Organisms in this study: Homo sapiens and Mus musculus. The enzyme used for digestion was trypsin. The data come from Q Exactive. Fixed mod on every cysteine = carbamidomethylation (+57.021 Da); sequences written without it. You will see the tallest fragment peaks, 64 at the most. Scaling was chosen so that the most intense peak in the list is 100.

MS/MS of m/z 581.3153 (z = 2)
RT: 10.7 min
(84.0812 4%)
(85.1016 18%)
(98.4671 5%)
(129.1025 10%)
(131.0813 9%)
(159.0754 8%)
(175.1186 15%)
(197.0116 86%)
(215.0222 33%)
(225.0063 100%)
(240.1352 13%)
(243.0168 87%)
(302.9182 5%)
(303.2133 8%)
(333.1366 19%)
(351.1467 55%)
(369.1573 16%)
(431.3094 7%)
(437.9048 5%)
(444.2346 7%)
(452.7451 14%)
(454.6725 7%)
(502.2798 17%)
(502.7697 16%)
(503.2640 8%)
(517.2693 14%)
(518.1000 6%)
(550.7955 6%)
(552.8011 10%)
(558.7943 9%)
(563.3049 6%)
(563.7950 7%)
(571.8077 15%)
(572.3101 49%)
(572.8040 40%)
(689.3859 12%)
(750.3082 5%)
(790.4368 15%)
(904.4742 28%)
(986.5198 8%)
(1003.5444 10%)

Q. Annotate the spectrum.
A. 84.0812 is immonium K-NH3, 129.1025 is y1-H2O, 131.0813 is a2, 159.0754 is b2, 240.1352 is b3-H2O, 303.2133 is y2, 431.3094 is y3, 444.2346 is y7-NH3++, 452.7451 is y7++, 502.2798 is y8++, 552.8011 is y9++, 572.3101 is precursor-H2O++, 572.8040 is precursor-NH3++, 689.3859 is y5, 790.4368 is y6, 904.4742 is y7, 986.5198 is y8-NH3, 1003.5444 is y8

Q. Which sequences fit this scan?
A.
#1 GTVNTEEKRK - 99%

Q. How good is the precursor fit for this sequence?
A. With a calculated m/z of 581.3148, the error comes to +0.9 ppm.

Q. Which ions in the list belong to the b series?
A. b2.

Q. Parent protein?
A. RNA-binding protein 25 (RBM25, P49756, Homo sapiens), residues 727 to 736; number of other genes with the same peptide: 1.